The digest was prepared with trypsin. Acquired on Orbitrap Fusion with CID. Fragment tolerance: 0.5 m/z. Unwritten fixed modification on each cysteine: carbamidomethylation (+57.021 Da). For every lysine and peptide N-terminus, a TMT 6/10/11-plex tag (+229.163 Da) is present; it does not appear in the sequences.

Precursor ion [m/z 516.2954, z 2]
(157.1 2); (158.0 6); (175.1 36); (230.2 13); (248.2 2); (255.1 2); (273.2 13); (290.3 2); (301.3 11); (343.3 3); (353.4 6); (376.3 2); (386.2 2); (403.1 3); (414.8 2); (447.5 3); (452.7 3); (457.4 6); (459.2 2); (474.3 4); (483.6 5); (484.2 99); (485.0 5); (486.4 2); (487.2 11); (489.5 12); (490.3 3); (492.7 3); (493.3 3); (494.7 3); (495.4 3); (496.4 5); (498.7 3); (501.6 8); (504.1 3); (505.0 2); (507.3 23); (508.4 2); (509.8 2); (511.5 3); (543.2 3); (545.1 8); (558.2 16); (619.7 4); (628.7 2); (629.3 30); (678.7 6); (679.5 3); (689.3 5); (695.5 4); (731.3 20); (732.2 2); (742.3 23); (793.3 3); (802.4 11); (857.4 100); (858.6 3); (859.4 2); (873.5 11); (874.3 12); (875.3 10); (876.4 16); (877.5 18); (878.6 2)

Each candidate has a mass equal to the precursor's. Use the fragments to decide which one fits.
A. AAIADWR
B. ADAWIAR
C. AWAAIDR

Which one? C, AWAAIDR.

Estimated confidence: 99%
Peak annotations:
175.1,y1+
403.1,y3+
474.3,y4+
545.1,y5+
731.3,y6+
301.3,b1+
487.2,b2+
558.2,b3+
629.3,b4+
742.3,b5+
857.4,b6+
157.1,y1-H2O+
158.0,y1-NH3+
386.2,y3-NH3+
459.2,a2+
273.2,a1+ or y5++
507.3,prec-H2O++
732.2,y6+ 13C
858.6,b6+ 13C